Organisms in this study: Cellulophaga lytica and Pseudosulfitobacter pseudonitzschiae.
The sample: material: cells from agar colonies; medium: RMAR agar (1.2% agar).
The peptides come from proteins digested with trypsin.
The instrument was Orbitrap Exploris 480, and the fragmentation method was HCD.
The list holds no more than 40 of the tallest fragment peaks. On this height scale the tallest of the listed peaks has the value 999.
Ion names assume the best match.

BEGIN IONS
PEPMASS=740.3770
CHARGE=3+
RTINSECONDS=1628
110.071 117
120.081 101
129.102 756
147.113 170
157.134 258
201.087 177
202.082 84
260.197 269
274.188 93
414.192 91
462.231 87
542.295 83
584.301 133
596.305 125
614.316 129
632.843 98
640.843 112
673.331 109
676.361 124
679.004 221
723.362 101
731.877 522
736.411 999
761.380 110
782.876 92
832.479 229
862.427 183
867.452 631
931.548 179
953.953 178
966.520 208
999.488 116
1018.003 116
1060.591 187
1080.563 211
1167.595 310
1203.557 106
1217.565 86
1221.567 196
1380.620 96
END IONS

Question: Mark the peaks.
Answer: y1-H2O 129.10, a2 157.13, y18^3+ 679.00, y8 862.43, y17^2+ 953.95, y1 147.11, imm(H) 110.07, y9 999.49, y18^2+ 1018.00, y7 761.38, y12 1380.62, y14^2+ 782.88, y4 462.23, y11 1217.57, b5 542.30

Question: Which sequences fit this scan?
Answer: AIKNDIAIYSMHTALDNSNK
Confidence in the match: 99%
Likely interfering peptide: EALSNVMPHVEVR, charge 2, m/z 740.88; its peaks: b2 201.09, y2 274.19, b6 614.32, y6 736.41, y7 867.45, y8 966.52, y9 1080.56, y10 1167.60